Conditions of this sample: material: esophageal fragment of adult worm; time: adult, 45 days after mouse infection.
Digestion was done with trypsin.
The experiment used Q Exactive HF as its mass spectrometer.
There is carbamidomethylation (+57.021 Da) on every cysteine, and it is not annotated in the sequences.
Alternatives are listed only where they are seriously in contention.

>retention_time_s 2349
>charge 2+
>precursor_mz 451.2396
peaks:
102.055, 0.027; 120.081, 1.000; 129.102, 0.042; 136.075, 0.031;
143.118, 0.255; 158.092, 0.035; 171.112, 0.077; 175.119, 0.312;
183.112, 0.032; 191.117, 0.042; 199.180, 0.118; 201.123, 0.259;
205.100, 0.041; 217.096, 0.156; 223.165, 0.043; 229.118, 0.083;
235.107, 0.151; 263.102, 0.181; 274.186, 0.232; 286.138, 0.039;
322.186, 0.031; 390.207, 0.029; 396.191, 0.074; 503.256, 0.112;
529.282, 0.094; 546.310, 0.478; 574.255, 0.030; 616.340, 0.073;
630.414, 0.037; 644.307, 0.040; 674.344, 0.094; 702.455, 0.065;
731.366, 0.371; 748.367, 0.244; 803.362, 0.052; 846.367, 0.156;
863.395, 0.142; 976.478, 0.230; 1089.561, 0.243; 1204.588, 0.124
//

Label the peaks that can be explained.
175.12 [y1 +R], 274.19 [y2 +V], 503.26 [y4 +ND], 616.34 [y5 +I], 731.37 [y6 +D], 171.11 [b2 +GL], 286.14 [b3 +D], 158.09 [y1-NH3], 143.12 [a2]

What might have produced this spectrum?
GLDINDVR
Match probability: 99%
Looks chimeric with: FDIIDSDGTGRR/3 at m/z 451.22, with 263.10 [b2], 546.31 [y5], 748.37 [y7], 863.40 [y8], 976.48 [y9], 1089.56 [y10], 1204.59 [y11]